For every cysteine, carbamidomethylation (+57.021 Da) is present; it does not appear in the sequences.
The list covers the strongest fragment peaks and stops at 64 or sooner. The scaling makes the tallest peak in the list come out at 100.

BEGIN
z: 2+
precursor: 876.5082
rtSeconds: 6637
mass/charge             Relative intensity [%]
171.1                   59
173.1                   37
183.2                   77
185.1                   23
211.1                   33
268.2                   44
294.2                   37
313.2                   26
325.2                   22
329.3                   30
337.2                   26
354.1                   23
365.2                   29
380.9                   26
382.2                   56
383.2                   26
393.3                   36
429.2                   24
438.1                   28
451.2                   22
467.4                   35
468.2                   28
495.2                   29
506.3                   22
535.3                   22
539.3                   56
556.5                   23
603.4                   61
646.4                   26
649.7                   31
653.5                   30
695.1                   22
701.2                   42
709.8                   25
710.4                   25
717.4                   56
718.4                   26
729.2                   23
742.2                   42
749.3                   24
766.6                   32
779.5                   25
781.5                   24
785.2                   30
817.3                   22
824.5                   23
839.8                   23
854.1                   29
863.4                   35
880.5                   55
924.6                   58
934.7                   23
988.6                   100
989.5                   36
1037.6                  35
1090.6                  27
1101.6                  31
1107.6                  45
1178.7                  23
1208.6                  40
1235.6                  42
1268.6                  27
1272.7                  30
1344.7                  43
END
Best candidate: VAVPLGNIGTINPIVM(+15.99)K [near certain]
Mods: oxidation on M16 | Formula: C79H138N20O22S | Error: +0.2 ppm | Intensity explained: 25% | Backbone bonds with an ion: 10 of 16 | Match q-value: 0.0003 | Organism: Solanum lycopersicum
Annotated peaks: y9 988.6, y5 603.4, b2 171.1, y6 717.4, y14++ 742.2, y2 294.2, y9 iso1 989.5, y3 393.3, y10 1101.6, y12 1272.7, y6 iso1 718.4, y4 506.3

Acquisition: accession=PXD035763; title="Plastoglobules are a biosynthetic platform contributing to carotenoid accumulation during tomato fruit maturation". This sample is of Solanum lycopersicum origin. Plastoglobules were isolated from chloroplasts of mature green tomato fruit and chromoplasts of ripe red fruit. Their proteomes were compared to test whether chromoplast plastoglobules act as a carotenoid biosynthesis platform. Two independent biological replicates were analysed per plastid type. Recorded for this sample: strain: Micro-Tom; material: fruit plastoglobules. Proteolytic enzyme: trypsin. MS used: Orbitrap Exploris 480. Expect fragment mass errors of up to 0.5 m/z.